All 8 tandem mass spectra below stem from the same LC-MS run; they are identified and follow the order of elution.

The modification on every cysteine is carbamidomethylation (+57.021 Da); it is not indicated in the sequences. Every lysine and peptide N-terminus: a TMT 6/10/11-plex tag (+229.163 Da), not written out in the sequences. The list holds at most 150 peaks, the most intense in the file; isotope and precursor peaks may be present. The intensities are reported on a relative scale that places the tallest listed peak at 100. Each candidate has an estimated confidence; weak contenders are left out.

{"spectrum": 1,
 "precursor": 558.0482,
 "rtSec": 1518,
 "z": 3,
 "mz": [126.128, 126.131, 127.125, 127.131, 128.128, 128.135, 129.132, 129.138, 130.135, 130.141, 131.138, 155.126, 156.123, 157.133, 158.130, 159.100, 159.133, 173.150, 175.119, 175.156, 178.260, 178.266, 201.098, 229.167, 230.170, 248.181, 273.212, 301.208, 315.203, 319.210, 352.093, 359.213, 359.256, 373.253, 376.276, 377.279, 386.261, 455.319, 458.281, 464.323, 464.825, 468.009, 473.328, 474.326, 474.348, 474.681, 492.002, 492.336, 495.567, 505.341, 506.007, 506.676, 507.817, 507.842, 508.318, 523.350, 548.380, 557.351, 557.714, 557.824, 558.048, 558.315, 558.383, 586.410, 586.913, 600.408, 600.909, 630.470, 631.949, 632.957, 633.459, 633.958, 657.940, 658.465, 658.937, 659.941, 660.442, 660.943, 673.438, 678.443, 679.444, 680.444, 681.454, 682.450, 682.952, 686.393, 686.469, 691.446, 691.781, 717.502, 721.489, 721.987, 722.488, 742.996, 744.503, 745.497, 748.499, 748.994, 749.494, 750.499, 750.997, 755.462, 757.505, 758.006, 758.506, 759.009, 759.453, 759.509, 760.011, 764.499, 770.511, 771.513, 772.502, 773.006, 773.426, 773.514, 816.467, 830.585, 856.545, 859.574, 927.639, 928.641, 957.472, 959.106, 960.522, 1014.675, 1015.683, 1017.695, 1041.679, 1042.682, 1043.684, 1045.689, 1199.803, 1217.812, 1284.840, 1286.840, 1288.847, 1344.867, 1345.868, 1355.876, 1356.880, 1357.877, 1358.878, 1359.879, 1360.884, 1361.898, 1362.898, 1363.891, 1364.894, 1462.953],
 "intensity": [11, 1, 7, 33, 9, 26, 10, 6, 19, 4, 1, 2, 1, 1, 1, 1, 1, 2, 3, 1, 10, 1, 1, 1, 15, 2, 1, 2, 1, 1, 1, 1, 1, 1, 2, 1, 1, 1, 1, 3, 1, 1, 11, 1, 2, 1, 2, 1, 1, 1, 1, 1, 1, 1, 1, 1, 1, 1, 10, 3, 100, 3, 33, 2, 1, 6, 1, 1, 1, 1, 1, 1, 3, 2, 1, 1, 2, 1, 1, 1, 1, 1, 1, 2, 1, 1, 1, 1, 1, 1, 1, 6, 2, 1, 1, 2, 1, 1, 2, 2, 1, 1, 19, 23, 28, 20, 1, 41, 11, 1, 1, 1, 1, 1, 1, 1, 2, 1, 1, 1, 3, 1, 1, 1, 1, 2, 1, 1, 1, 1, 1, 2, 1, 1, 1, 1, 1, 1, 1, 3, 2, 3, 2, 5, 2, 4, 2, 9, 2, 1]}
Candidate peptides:
- AKSPKPK, 90%
Chemical formula: C66[13C]16H142N14[15N]4O17
Marked peaks: parent(3+) = 558.048, parent(3+) 13C = 558.383, tag reporter = 127.131, tag reporter = 128.135, tag reporter = 130.135, tag ion = 230.170, tag reporter = 126.128, y2 = 473.328, tag reporter = 129.132, tag reporter = 128.128, tag reporter = 127.125, b5(2+) = 600.408, tag reporter = 129.138, tag reporter = 130.141, y4(2+) = 464.323, y4 = 927.639, b3 = 745.497, b2 = 658.465, y5 = 1014.675, y1 = 376.276, b1 = 301.208, y6(2+) = 686.469, b3(2+) = 373.253, a1 = 273.212, a3 = 717.502, b5 = 1199.803, y2-H2O = 455.319, y4 13C = 928.641, a2 = 630.470, y5 13C = 1015.683, y4(2+) 13C = 464.825, y5(2+) = 507.842, tag reporter = 126.131, y1 13C = 377.279, y3 = 830.585, b5(2+) 13C = 600.909, tag reporter = 131.138

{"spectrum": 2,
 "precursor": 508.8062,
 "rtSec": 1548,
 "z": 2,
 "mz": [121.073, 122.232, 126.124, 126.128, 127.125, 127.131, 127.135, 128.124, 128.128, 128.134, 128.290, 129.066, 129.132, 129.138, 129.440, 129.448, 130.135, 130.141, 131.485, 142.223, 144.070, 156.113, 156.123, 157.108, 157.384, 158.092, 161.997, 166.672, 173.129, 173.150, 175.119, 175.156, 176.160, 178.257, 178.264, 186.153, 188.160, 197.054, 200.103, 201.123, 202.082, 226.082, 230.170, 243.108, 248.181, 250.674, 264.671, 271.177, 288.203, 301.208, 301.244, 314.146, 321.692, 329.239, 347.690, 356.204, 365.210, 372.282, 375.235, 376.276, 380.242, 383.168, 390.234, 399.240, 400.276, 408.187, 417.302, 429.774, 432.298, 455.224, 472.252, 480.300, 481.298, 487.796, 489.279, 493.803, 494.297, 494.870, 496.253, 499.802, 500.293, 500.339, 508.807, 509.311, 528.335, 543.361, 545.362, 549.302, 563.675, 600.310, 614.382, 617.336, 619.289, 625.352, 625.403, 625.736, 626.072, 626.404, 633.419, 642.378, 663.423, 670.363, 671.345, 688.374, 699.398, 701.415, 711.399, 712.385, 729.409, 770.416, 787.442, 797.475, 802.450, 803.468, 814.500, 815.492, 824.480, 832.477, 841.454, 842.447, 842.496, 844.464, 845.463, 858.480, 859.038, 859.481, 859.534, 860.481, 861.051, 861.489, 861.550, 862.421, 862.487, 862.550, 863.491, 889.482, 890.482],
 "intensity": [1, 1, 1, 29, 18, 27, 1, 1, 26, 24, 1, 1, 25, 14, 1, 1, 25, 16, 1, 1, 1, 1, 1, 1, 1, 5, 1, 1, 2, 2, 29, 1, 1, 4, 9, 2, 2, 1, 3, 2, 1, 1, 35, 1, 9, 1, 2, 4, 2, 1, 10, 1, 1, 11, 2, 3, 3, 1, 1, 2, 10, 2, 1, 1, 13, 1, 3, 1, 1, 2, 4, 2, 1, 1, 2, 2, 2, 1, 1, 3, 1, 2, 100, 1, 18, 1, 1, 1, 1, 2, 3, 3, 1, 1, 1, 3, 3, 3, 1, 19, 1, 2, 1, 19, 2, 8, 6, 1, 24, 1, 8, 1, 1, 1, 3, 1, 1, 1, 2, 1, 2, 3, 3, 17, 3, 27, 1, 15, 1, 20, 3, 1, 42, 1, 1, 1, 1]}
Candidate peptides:
- VAQNSIR, 99%
Chemical formula: C40[13C]4H78N13[15N]O13
Protein match: Iron-sulfur clusters transporter ABCB7, mitochondrial (Abcb7, A0A8C2MFD7)
Organism: Cricetulus griseus
Marked peaks: parent(2+) = 508.807, tag ion = 230.170, tag reporter = 126.128, y1 = 175.119, tag reporter = 127.131, tag reporter = 128.128, tag reporter = 129.132, tag reporter = 130.135, b5 = 729.409, tag reporter = 128.134, b4 = 642.378, y6 = 688.374, tag reporter = 127.125, b3 = 528.335, tag reporter = 130.141, tag reporter = 129.138, b2 = 400.276, b1 = 329.239, a1 = 301.244, a5 = 701.415, b5-H2O = 711.399, y1-NH3 = 158.092, y2-NH3 = 271.177, y4-NH3 = 472.252, parent-H2O(2+) = 499.802, y5 = 617.336, a6 = 814.500, a4 = 614.382, y2 = 288.203, b6 = 842.496, a3 = 500.339, y6-H2O = 670.363, y5-NH3 = 600.310, y4 = 489.279, b5-NH3 = 712.385, y3 = 375.235, internal-AQN = 314.146, tag reporter = 126.124, b4-NH3 = 625.352, parent-NH3(2+) = 500.293, b6-H2O = 824.480, a2 = 372.282, y6-NH3 = 671.345, tag reporter = 127.135, y1-H2O = 157.108, parent(2+) 13C = 509.311, tag reporter = 128.124

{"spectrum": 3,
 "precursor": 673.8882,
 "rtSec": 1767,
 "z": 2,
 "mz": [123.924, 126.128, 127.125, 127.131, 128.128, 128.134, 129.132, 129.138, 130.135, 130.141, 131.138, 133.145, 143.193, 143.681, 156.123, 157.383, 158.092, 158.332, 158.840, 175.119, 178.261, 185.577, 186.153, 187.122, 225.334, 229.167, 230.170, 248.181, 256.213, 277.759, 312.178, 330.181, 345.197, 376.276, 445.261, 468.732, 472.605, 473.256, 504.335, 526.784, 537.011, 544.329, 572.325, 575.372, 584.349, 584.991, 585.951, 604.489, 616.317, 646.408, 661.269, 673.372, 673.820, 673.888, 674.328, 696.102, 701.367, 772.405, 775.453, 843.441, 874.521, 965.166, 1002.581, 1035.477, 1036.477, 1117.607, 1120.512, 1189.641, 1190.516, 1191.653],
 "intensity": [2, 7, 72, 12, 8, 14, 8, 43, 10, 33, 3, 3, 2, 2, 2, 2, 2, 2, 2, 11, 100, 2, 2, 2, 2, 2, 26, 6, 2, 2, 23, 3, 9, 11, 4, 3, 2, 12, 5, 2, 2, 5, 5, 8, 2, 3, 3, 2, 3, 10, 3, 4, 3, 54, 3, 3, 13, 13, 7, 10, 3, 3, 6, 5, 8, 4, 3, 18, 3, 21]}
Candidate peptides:
- DQVEAAQK, 99%
Chemical formula: C52[13C]8H101N13[15N]2O19
Marked peaks: tag reporter = 127.125, parent(2+) = 673.888, tag reporter = 129.138, tag reporter = 130.141, tag ion = 230.170, tag reporter = 128.134, b5 = 772.405, b4 = 701.367, tag reporter = 127.131, b2 = 473.256, y1 = 376.276, y4 = 646.408, b6 = 843.441, tag reporter = 130.135, b1 = 345.197, tag reporter = 129.132, y3 = 575.372, tag reporter = 128.128, tag reporter = 126.128, y5 = 775.453, y7 = 1002.581, y2 = 504.335, b3 = 572.325, a3 = 544.329, a2 = 445.261, a4 = 673.372, y6 = 874.521, tag reporter = 131.138

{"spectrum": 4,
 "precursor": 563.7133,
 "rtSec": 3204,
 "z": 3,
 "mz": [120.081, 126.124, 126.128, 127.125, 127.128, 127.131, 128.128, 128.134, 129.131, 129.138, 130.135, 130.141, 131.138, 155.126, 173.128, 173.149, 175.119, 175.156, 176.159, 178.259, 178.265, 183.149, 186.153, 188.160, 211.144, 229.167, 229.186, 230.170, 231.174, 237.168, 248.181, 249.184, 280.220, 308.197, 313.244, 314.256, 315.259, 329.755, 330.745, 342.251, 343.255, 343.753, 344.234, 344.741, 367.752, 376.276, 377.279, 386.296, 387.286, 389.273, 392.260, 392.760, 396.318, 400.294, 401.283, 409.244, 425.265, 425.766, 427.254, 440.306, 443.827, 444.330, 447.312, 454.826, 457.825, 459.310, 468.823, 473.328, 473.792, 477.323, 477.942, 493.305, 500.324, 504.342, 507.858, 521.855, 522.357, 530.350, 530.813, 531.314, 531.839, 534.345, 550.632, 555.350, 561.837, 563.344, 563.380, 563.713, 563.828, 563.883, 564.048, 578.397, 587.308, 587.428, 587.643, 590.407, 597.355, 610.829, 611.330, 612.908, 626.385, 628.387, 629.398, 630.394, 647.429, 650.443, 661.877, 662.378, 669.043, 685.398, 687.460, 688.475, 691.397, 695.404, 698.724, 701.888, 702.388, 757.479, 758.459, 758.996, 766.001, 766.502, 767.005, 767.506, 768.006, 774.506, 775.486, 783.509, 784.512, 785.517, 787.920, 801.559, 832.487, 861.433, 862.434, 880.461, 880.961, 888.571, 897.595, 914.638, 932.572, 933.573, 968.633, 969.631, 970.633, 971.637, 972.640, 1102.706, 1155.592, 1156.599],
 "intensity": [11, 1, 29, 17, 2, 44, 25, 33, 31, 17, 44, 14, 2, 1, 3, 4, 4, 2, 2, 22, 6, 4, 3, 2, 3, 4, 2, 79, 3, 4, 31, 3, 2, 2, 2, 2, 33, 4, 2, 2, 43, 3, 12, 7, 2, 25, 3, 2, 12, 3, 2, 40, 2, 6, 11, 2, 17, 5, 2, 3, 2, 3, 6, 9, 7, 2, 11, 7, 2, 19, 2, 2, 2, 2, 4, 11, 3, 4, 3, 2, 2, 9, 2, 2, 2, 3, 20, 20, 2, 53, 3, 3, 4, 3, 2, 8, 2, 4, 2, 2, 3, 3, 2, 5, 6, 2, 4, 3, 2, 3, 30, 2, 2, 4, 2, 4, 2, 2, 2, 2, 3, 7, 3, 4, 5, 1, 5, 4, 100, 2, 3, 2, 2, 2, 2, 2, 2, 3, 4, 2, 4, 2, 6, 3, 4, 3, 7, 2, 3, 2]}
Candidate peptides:
- KTIIQLSAK, 90%
Chemical formula: C69[13C]12H144N15[15N]3O19
Marked peaks: tag ion = 230.170, tag reporter = 127.131, tag reporter = 130.135, tag reporter = 128.134, tag reporter = 129.131, tag reporter = 126.128, y1 = 376.276, tag reporter = 128.128, parent(3+) = 563.713, tag reporter = 127.125, tag reporter = 129.138, tag reporter = 130.141, b5(2+) = 521.855, b3(2+) = 401.283, y3 = 534.345, b2(2+) = 344.741, b4(2+) = 457.825, y4 = 647.429, y2 = 447.312, y5 = 775.486, tag ion 13C = 231.174, y6 = 888.571, parent(3+) 13C = 564.048, b6(2+) = 578.397, b1 = 587.428, b5(2+) 13C = 522.357, y1 13C = 377.279, tag reporter = 131.138, b7-H2O(2+) = 612.908, b3 = 801.559, b4 = 914.638, y8 = 1102.706, b2 = 688.475, y5-H2O = 757.479, tag reporter = 127.128, y5-NH3 = 758.459, tag reporter = 126.124

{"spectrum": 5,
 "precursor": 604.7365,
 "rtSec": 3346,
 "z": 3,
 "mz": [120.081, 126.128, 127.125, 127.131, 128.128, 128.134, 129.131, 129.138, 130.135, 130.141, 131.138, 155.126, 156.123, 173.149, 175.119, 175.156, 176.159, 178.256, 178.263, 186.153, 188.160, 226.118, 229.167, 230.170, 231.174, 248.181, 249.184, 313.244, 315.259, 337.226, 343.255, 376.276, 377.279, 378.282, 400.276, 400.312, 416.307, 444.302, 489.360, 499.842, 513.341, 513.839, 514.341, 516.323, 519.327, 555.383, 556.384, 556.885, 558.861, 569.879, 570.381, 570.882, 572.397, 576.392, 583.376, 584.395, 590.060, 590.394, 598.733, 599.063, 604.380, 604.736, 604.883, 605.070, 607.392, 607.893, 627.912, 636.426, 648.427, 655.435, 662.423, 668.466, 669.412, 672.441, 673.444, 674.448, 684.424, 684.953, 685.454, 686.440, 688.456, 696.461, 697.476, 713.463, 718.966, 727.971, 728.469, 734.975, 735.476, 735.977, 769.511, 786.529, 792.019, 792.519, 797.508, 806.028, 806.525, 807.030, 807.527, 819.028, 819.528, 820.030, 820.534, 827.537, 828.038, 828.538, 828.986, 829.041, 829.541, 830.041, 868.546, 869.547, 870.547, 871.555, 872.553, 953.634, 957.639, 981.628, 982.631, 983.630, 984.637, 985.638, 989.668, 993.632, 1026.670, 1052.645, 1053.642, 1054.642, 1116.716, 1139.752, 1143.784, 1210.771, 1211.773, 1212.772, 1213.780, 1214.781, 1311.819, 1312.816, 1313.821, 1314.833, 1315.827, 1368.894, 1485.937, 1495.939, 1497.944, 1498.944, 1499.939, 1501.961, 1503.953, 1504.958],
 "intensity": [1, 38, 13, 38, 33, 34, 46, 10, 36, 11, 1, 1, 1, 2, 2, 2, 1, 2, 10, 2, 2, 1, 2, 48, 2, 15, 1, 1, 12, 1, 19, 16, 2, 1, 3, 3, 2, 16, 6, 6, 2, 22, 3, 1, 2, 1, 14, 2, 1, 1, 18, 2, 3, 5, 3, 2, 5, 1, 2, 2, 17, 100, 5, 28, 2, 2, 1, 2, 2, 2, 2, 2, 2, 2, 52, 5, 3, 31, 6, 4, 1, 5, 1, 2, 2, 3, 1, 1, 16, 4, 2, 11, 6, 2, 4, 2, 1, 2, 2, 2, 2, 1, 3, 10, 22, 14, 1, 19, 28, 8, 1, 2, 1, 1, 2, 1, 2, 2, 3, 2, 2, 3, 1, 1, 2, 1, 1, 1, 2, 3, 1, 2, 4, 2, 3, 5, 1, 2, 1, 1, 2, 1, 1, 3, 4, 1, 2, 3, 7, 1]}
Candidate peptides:
- ITPQKLPSLK, 99%
Chemical formula: C76[13C]12H153N16[15N]3O20
Protein match: AP-3 complex subunit mu-1 (Ap3m1, A0A9J7HXA4)
Organism: Cricetulus griseus
Marked peaks: parent(3+) = 604.736, y4 = 673.444, tag ion = 230.170, tag reporter = 129.131, tag reporter = 127.131, tag reporter = 126.128, tag reporter = 130.135, tag reporter = 128.134, tag reporter = 128.128, y8(2+) = 684.953, parent(3+) 13C = 605.070, b5(2+) = 513.839, b1 = 343.255, b6(2+) = 570.381, y1 = 376.276, y9(2+) = 735.476, b2 = 444.302, tag reporter = 127.125, a1 = 315.259, tag reporter = 130.141, y5 = 786.529, tag reporter = 129.138, y2 = 489.360, y8(2+) 13C = 685.454, y3 = 576.392, y4 13C = 674.448, internal-PQKL = 696.461, y9(2+) 13C = 735.977, y6(2+) = 572.397, b5(2+) 13C = 514.341, internal-PQK = 583.376, b6 = 1139.752, internal-TPQK = 684.424, y1 13C = 377.279, b8(2+) = 662.423, a2 = 416.307, b6(2+) 13C = 570.882, y7(2+) = 636.426, tag ion 13C = 231.174, b5 = 1026.670, b9(2+) = 718.966, b4 = 669.412, parent-H2O(3+) 13C = 599.063, y4-H2O = 655.435, parent-H2O(3+) = 598.733, y7-NH3(2+) = 627.912, y8 = 1368.894, tag reporter = 131.138, y1 13C2 = 378.282, y6 = 1143.784, y4(2+) = 337.226, internal-PQ = 226.118

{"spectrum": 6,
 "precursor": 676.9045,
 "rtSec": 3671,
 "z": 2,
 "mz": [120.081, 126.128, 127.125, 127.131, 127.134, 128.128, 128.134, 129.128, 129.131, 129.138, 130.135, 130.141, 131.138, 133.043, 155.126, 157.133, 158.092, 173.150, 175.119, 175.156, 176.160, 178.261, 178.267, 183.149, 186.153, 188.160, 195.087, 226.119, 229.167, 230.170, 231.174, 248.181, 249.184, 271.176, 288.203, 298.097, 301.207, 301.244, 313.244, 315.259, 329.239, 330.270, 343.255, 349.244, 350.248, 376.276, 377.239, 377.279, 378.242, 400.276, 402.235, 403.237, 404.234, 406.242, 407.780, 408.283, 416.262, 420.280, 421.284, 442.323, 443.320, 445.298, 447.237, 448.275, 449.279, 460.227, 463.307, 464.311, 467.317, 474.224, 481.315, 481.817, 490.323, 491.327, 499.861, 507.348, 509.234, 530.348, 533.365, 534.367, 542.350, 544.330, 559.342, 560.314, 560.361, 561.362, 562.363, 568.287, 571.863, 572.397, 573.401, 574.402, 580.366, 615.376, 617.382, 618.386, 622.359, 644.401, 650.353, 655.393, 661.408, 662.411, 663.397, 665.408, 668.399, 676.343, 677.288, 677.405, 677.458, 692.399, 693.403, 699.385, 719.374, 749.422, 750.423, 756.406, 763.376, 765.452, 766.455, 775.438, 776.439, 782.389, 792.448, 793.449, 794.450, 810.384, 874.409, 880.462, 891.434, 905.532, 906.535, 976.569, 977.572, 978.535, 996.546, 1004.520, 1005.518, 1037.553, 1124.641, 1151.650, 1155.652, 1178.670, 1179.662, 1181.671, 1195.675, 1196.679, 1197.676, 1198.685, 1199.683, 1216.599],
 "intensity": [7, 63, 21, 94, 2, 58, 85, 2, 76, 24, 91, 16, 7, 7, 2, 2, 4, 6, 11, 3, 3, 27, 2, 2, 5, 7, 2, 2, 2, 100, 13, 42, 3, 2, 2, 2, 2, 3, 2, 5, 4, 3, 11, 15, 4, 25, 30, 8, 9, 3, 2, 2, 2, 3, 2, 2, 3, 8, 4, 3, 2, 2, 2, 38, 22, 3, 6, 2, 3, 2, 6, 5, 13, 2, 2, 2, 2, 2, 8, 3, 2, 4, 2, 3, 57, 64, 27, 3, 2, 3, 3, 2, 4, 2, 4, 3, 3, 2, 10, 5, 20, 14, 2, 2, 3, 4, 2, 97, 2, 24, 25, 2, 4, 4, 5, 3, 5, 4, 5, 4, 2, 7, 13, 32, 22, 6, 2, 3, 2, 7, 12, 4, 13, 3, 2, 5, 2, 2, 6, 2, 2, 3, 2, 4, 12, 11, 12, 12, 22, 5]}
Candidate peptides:
- FALMTPSK, 99%
Chemical formula: C57[13C]8H107N11[15N]2O15S
Marked peaks: tag ion = 230.170, tag reporter = 127.131, tag reporter = 130.135, tag reporter = 128.134, tag reporter = 129.131, b3 = 561.362, tag reporter = 126.128, tag reporter = 128.128, y3 = 560.361, b2 = 448.275, b5 = 793.449, b1 = 377.239, b3 13C = 562.363, y1 = 376.276, b4 = 692.399, tag reporter = 129.138, b5 13C = 794.450, b2 13C = 449.279, tag reporter = 127.125, y4 = 661.408, tag reporter = 130.141, a1 = 349.244, y4 13C = 662.411, tag ion 13C = 231.174, y5 = 792.448, b1 13C = 378.242, y1 13C = 377.279, a2 = 420.280, a3 = 533.365, tag reporter = 131.138, F immonium = 120.081, y6 = 905.532, y2 = 463.307, y7 = 976.569, a1 13C = 350.248, a2 13C = 421.284, b5-H2O = 775.438, a5 = 765.452, a3 13C = 534.367, tag reporter = 129.128, y2 13C = 464.311, b5-H2O 13C = 776.439, tag reporter = 127.134, y3-H2O = 542.350, y2-H2O = 445.298

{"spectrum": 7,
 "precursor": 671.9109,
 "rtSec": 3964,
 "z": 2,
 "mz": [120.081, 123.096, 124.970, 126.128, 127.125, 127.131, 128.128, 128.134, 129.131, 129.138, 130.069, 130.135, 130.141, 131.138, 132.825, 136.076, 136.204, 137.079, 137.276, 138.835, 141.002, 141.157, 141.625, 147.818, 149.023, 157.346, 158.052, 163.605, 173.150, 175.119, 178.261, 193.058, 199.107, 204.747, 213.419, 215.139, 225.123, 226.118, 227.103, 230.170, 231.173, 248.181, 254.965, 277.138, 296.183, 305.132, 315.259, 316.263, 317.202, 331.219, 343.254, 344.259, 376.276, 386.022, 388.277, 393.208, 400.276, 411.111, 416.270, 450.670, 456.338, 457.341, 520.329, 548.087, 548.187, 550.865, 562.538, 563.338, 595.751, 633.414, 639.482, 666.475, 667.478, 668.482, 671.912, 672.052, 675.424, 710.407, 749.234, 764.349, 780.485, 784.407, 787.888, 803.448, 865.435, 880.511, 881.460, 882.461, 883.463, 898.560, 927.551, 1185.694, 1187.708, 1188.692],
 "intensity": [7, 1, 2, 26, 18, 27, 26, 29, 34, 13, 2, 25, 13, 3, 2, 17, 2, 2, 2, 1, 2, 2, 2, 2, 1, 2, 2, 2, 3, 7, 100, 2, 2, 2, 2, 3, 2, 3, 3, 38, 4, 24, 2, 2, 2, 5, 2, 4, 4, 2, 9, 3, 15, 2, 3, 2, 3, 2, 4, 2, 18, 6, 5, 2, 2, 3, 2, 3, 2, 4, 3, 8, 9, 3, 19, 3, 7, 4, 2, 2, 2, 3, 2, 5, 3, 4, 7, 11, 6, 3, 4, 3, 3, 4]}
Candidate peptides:
- SVFFLGSK, 90%
Chemical formula: C59[13C]8H105N11[15N]2O15
Protein match: Cytoplasmic dynein 2 light intermediate chain 1 (Dync2li1, A0A9J7JPF1)
Organism: Cricetulus griseus
Marked peaks: tag ion = 230.170, tag reporter = 129.131, tag reporter = 128.134, tag reporter = 127.131, tag reporter = 126.128, tag reporter = 128.128, tag reporter = 130.135, parent(2+) = 671.912, tag reporter = 127.125, y1 = 376.276, tag reporter = 130.141, tag reporter = 129.138, F immonium = 120.081, y3 = 520.329, y4 = 633.414, b1 = 317.202, b2 = 416.270, tag ion 13C = 231.173, y6 = 927.551, b4 = 710.407, b6 = 880.511, tag reporter = 131.138, a2 = 388.277, b3 = 563.338, y5 = 780.485

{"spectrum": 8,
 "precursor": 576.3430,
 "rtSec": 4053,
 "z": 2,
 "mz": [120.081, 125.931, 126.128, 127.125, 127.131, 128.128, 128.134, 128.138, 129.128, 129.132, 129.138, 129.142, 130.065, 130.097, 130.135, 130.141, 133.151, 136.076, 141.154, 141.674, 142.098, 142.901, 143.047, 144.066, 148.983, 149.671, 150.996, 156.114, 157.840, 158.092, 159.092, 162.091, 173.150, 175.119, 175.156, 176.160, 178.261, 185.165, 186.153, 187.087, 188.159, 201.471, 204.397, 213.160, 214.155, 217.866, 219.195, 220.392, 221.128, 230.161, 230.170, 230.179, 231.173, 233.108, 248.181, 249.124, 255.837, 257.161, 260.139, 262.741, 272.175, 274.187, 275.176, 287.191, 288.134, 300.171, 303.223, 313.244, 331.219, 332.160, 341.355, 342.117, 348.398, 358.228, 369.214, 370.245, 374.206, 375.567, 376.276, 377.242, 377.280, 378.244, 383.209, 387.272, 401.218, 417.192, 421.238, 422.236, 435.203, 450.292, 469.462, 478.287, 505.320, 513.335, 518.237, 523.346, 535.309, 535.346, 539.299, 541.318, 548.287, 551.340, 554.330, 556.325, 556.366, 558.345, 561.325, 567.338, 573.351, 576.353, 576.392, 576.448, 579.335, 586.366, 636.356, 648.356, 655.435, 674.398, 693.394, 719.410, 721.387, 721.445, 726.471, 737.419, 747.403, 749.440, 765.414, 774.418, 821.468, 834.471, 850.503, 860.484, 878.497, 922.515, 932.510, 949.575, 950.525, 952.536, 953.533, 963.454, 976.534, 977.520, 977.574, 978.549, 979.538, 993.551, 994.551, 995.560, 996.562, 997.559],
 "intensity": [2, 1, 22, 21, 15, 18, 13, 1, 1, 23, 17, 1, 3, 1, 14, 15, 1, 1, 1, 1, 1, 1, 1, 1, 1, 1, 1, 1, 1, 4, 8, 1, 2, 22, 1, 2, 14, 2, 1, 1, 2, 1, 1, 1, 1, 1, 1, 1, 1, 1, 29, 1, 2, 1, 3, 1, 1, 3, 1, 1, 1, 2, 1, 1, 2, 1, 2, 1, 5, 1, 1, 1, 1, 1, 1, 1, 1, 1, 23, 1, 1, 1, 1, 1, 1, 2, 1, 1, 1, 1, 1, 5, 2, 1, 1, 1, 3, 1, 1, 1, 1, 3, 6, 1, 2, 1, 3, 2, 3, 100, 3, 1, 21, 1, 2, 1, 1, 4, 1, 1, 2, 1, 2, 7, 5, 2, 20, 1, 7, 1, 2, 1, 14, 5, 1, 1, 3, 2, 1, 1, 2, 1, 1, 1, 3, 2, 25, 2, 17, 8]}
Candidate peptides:
- TFTWLVR, 99%
Chemical formula: C53[13C]4H87N12[15N]O12
Marked peaks: tag ion = 230.170, tag reporter = 129.132, tag reporter = 126.128, y1 = 175.119, b3 = 579.335, tag reporter = 127.125, b4 = 765.414, tag reporter = 128.128, tag reporter = 129.138, tag reporter = 127.131, tag reporter = 130.141, b5 = 878.497, tag reporter = 130.135, tag reporter = 128.134, W immonium = 159.092, a4 = 737.419, y6 = 821.468, b4-H2O = 747.403, b1 = 331.219, b2 = 478.287, y1-NH3 = 158.092, y5 = 674.398, y2-NH3 = 257.161, b3-H2O = 561.325, a3 = 551.340, y4 = 573.351, a1 = 303.223, F immonium = 120.081, internal-TW = 288.134, y2 = 274.187, a5 = 850.503, internal-FTW-H2O = 417.192, tag ion 13C = 231.173, parent-H2O(2+) = 567.338, internal-LV-CO = 185.165, internal-LV = 213.160, y3 = 387.272, a2 = 450.292, internal-WL = 300.171, internal-FTW = 435.203, y4-NH3 = 556.325, b6 = 977.574, internal-TWL = 401.218, y3-NH3 = 370.245, internal-FTWL = 548.287, internal-TW-CO = 260.139, internal-TWL-H2O = 383.209, internal-WL-CO = 272.175, b5-H2O = 860.484, a6 = 949.575, tag reporter = 128.138, internal-FT = 249.124, tag reporter = 129.128, internal-FT-CO = 221.128, tag reporter = 129.142

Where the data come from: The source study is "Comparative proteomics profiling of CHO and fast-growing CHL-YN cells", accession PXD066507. The sample comes from Cricetulus griseus. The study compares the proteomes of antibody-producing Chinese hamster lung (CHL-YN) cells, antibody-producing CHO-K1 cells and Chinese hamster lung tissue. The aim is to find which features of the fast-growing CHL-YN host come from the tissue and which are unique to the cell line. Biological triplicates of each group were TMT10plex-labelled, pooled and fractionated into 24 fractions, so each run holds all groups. Conditions of this sample: tmt channels: CHO-K1-IgG cells, CHL-YN-IgG cells, lung tissue (triplicates); fraction: 23. The enzyme used for digestion was trypsin. The peptide ions were fragmented by HCD; the mass spectrometer was Orbitrap Fusion Lumos.